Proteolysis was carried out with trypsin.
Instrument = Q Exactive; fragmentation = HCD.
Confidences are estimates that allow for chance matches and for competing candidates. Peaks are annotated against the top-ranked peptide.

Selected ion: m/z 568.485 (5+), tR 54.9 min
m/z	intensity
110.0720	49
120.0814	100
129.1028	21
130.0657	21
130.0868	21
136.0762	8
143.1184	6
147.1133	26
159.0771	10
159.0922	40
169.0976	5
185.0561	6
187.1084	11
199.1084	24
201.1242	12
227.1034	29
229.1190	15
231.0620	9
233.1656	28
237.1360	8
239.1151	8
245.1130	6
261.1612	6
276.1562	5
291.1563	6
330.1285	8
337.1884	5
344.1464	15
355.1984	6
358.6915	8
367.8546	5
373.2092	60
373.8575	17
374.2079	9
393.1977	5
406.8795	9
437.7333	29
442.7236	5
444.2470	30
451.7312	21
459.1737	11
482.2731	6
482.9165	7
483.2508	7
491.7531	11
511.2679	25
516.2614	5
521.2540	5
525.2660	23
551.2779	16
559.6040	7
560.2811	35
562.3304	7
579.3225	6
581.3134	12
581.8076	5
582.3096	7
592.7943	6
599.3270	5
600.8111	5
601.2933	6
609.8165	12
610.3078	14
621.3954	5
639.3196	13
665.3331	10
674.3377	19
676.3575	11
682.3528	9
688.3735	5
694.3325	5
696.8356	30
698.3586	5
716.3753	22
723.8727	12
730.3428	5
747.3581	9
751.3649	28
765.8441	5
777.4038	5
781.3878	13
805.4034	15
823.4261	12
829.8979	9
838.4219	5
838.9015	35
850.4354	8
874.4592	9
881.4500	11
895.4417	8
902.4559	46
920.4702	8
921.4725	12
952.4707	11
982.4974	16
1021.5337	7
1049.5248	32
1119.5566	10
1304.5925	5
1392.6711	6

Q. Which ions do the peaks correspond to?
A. {"y1": 147.1133, "y2": 276.1562, "y3": 373.2092, "y3²⁺": 187.1084, "y4": 444.2470, "y5²⁺": 291.1563, "y6": 682.3528, "y8": 881.4500, "y9": 982.4974, "y9²⁺": 491.7531, "y10": 1119.5566, "y10²⁺": 560.2811, "y10³⁺": 373.8575, "y11²⁺": 609.8165, "y11³⁺": 406.8795, "y12²⁺": 674.3377, "y13²⁺": 723.8727, "y13³⁺": 482.9165, "y14²⁺": 781.3878, "y15²⁺": 838.9015, "y15³⁺": 559.6040, "y16²⁺": 895.4417, "y21³⁺": 838.4219, "b2": 227.1034, "b4": 482.2731, "b6": 716.3753, "b6²⁺": 358.6915, "b7": 902.4559, "b7²⁺": 451.7312, "b8": 1049.5248, "b8²⁺": 525.2660, "b9²⁺": 581.8076, "b10²⁺": 639.3196, "b11": 1392.6711, "b11²⁺": 696.8356, "y1-H2O": 129.1028, "y1-NH3": 130.0868, "y3-H2O": 355.1984, "y6-NH3": 665.3331, "y10-H2O²⁺": 551.2779, "y11-H2O²⁺": 600.8111, "y15-H2O²⁺": 829.8979, "b6-H2O": 698.3586, "b7-H2O²⁺": 442.7236, "b8-H2O²⁺": 516.2614, "a2": 199.1084, "a7": 874.4592, "a8": 1021.5337, "AP internal": 169.0976, "EV-CO internal": 201.1242, "EV internal": 229.1190, "DD internal": 231.0620, "FI-CO internal": 233.1656, "VH internal": 237.1360, "HT internal": 239.1151, "FI internal": 261.1612, "DDV internal": 330.1285, "IDD internal": 344.1464, "DDVE internal": 459.1737, "immonium H": 110.0720, "immonium F": 120.0814, "immonium W": 159.0922, "y13³⁺+i": 483.2508, "b9²⁺+i": 582.3096}

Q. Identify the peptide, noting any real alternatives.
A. PEVRFSWFIDDVEVHTAQTHAPEK (prob. 0.99)

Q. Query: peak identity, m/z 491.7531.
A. m/z 491.7531 is labelled y9²⁺, which refers to the last 9 residues (TAQTHAPEK), charge 2+.

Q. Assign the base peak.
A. m/z 120.0814, ion immonium F, the immonium ion of phenylalanine.

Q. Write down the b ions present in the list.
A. b2, b4, b6, b7, b8, b9, b10 and b11.